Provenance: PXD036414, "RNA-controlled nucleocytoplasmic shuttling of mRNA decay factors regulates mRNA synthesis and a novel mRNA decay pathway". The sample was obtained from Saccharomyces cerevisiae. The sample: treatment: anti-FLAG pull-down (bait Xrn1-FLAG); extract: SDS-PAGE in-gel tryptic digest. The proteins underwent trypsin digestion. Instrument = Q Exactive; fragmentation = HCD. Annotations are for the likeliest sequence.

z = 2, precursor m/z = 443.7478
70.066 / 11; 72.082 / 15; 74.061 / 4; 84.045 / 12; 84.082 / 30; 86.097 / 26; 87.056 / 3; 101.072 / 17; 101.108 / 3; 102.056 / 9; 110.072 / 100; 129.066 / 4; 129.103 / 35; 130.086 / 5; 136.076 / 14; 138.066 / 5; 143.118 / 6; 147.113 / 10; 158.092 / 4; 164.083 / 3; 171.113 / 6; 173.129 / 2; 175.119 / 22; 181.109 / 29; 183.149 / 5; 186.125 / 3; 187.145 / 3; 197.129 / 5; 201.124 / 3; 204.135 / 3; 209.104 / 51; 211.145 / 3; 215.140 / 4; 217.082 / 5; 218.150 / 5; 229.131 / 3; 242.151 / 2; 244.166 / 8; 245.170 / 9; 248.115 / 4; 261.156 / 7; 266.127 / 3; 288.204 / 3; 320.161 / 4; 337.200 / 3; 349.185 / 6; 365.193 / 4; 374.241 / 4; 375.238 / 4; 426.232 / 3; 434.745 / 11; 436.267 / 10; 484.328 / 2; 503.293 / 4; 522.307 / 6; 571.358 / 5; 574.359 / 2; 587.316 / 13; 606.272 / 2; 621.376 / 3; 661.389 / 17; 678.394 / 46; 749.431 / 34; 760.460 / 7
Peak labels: 175.119 = y1 | 522.307 = y4 | 621.376 = y5 | 678.394 = y6 | 749.431 = y7 | 209.104 = b2 | 266.127 = b3 | 365.193 = b4 | 158.092 = y1-NH3 | 229.131 = y2-NH3 | 248.115 = b3-H2O | 181.109 = a2 | 337.200 = a4 | 434.745 = precursor-H2O++ | 101.072 = internal-AG-CO | 129.066 = internal-AG | 320.161 = internal-GVY | 72.082 = imm V | 86.097 = imm L/I | 110.072 = imm H | 136.076 = imm Y
Putative IDs:
* HAGVYIAR (99%)
Modifications: none | Theoretical neutral mass: 885.4821 Da | Error: -1.2 ppm | Explained intensity: 58% | Bond coverage: 5 of 7 | Protein match: rRNA 2'-O-methyltransferase fibrillarin (NOP1, P15646) | Protein's organism: Saccharomyces cerevisiae | Observed mass: 885.481 Da | Stretches of unproven order: Y5-A7